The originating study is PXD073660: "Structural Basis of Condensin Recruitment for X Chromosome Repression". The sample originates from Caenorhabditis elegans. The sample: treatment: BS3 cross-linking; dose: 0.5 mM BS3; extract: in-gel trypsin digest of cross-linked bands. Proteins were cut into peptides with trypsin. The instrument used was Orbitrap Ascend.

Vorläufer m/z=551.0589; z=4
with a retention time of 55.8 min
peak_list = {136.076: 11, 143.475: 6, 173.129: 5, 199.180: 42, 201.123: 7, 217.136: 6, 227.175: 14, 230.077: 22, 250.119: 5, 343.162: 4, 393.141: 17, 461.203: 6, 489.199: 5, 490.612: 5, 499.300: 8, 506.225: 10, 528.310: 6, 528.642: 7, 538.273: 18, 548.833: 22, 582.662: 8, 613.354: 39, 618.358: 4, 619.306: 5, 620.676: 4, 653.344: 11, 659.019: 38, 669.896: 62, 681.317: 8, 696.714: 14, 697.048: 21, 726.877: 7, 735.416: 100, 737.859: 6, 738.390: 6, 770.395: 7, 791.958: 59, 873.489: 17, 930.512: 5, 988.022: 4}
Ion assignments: imm Y at 136.076, a2 at 199.180, b2 at 227.175, internal DN at 230.077, internal LDN at 343.162, internal DNY at 393.141, y12+++ at 490.612, y8++ at 499.300, internal LDNY at 506.225, y13+++ at 528.310, y13+++ iso1 at 528.642, y9++ at 548.833, y14+++ at 582.662, y10++ at 613.354, b5 at 619.306, y15+++ at 620.676, y16+++ at 659.019, y11++ at 669.896, y17+++ at 696.714, y17+++ iso1 at 697.048, y12++ at 735.416, y13++ at 791.958, y14++ at 873.489, y15++ at 930.512, y16++ at 988.022
Hits:
1) ILDNYLMLEVK[Carbamidomethyl]DRPVIGR (confidence 0.50)
2) ILDNYLMLEVKD[Carbamidomethyl]RPVIGR (confidence 0.20)
Positional isomers that this scan does not fully resolve.